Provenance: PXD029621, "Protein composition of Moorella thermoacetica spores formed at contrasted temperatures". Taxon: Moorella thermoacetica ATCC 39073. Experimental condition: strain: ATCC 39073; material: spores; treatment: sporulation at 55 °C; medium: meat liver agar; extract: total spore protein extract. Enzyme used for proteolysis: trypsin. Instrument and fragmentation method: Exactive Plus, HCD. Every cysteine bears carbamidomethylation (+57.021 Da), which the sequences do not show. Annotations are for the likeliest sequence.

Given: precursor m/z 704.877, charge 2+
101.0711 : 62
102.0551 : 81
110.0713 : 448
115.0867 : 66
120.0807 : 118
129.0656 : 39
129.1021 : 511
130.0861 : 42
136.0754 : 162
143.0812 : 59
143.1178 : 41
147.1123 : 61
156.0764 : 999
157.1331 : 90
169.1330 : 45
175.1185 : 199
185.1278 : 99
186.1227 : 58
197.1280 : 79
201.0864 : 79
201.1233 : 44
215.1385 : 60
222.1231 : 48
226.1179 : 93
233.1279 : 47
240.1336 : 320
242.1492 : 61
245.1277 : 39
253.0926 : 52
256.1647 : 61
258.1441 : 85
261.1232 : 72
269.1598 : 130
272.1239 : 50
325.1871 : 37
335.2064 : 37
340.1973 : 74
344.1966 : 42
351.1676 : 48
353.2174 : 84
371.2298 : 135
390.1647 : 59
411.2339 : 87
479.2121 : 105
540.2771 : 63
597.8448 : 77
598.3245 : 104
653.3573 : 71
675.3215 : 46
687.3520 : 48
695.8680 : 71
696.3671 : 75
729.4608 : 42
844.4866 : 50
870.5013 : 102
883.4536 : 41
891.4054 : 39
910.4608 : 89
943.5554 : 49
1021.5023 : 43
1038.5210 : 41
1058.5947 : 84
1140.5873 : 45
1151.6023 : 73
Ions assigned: 156.0764 (y1), 269.1598 (y2), 340.1973 (y3), 411.2339 (y4), 540.2771 (y5), 653.3573 (y6), 910.4608 (y8), 1038.5210 (y9), 1151.6023 (y10), 258.1441 (b2), 371.2298 (b3), 1140.5873 (b10), 240.1336 (b2-H2O), 353.2174 (b3-H2O), 102.0551 (a1), 695.8680 (precursor-H2O(2+)), 696.3671 (precursor-NH3(2+)), 115.0867 (AA-CO internal), 143.0812 (AA internal), 157.1331 (AI-CO internal), 185.1278 (AI internal), 201.0864 (EA internal), 242.1492 (LQ internal), 256.1647 (AAI internal), 272.1239 (EAA internal), 101.0711 (Q immonium), 110.0713 (H immonium)
Ranking:
  EKLQEQLEAAIH, probability 99%
Elemental formula: C61H101N17O21
Explained intensity: 56%
Precursor neutral mass: 1407.739 Da